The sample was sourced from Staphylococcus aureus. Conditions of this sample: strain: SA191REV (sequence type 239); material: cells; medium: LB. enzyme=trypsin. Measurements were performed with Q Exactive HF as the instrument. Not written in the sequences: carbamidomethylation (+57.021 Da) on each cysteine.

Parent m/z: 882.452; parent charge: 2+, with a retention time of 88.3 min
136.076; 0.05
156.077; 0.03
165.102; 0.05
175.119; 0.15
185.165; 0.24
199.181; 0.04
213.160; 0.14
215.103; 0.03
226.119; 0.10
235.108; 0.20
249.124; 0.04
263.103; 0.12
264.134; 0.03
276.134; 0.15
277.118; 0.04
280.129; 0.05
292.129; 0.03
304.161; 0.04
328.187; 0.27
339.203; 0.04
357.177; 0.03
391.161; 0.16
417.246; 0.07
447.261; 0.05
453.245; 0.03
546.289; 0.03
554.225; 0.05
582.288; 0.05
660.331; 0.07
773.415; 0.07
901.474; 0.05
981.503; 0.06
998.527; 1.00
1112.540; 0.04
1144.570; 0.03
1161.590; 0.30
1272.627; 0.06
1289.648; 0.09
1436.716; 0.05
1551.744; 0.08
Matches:
1. IVDFQYPQLNEIER [99%]
Elemental formula: C80H122N20O25
Share of listed intensity explained: 92%
Bonds covered: 12 of 13
Species: Staphylococcus aureus
Fragment ions: 136.076 (imm Y), 175.119 (y1), 185.165 (a2), 213.160 (b2), 215.103 (internal VD), 226.119 (internal PQ), 235.108 (internal DF-28), 263.103 (internal DF), 264.134 (internal QY-28), 276.134 (internal FQ), 292.129 (internal QY), 304.161 (y2), 328.187 (b3), 339.203 (internal PQL), 357.177 (internal LNE), 391.161 (internal DFQ), 417.246 (y3), 453.245 (internal PQLN), 546.289 (y4), 554.225 (internal DFQY), 582.288 (internal PQLNE), 660.331 (y5), 773.415 (y6), 901.474 (y7), 981.503 (y8-17), 998.527 (y8), 1144.570 (y9-17), 1161.590 (y9), 1272.627 (y10-17), 1289.648 (y10), 1436.716 (y11), 1551.744 (y12)